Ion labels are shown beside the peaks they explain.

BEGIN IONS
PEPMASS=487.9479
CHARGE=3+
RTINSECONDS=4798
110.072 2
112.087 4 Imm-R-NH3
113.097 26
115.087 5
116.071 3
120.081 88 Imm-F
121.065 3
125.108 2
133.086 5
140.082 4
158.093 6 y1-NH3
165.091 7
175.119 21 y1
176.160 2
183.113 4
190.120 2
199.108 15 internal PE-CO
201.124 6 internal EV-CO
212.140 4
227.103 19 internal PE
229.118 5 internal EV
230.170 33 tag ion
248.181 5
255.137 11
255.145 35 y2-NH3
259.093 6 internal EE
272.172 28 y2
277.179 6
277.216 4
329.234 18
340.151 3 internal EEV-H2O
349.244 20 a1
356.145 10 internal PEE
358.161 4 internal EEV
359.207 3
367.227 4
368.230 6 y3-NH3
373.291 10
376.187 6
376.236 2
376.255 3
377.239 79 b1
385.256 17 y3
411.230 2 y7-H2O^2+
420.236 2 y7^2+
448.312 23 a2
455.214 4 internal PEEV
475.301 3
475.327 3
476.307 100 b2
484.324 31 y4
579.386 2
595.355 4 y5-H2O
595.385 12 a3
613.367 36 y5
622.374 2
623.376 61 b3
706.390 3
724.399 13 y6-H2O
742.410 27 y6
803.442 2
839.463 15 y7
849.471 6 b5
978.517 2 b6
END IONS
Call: (tmt)-FVFPEEVLPR, secure, 99%
Modifications: a TMT 6/10/11-plex tag on the N-terminus
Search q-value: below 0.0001
Neutral mass: 1460.822 Da

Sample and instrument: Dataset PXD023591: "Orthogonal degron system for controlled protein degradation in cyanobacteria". Taxonomy: Synechococcus elongatus PCC 7942 = FACHB-805. Conditions of this sample: strain: PCC 7942; method: TMT labelling, nanoLC-MS/MS Q Exactive HF-X, HCD DDA; mixed conditions: uninduced, 2 h induced, 4 h induced degron system (3 replicates each). Enzymatic digestion was performed using trypsin.